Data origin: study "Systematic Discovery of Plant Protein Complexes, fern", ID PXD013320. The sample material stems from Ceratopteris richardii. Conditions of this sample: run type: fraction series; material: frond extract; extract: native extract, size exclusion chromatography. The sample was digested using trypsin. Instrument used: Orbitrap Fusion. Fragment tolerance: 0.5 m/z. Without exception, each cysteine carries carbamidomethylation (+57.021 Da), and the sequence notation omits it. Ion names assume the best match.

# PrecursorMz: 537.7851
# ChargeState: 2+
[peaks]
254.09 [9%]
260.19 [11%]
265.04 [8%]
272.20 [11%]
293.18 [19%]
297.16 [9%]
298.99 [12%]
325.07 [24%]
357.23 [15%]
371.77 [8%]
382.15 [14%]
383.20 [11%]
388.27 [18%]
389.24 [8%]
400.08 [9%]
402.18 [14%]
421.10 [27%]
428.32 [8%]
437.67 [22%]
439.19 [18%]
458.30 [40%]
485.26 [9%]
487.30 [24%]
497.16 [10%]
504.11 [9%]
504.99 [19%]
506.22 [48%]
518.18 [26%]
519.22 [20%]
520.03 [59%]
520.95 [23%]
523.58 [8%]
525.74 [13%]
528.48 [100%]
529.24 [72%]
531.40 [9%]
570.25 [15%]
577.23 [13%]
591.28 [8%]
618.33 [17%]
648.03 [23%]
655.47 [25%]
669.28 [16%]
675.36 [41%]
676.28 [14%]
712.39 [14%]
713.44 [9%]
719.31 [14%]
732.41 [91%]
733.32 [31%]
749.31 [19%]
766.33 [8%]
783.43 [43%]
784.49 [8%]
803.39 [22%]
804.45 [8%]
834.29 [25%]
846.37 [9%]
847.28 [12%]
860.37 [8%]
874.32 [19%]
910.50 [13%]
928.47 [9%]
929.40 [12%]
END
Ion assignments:
- 254.09: b_3-18
- 260.19: y_2
- 272.20: b_3
- 325.07: b_4-18
- 382.15: b_5-18
- 388.27: y_3
- 400.08: b_5
- 402.18: y_8(2+)
- 437.67: y_9(2+)
- 439.19: b_6-18
- 487.30: y_4
- 528.48: precursor-18(2+)
- 570.25: b_7-18
- 618.33: y_5
- 669.28: b_8-18
- 675.36: y_6
- 676.28: y_6 iso1
- 732.41: y_7
- 733.32: y_7 iso1
- 803.39: y_8
- 804.45: y_8 iso1
- 874.32: y_9
- 910.50: b_10-18
- 928.47: b_10
Possible peptides:
  EAAAGGMVQLK (0.99)
Modifications: none
Share of listed intensity explained: 44%
Cleavages seen: 9 of 10
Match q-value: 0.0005
Species: Ceratopteris richardii
Order taken from the database: E1-A2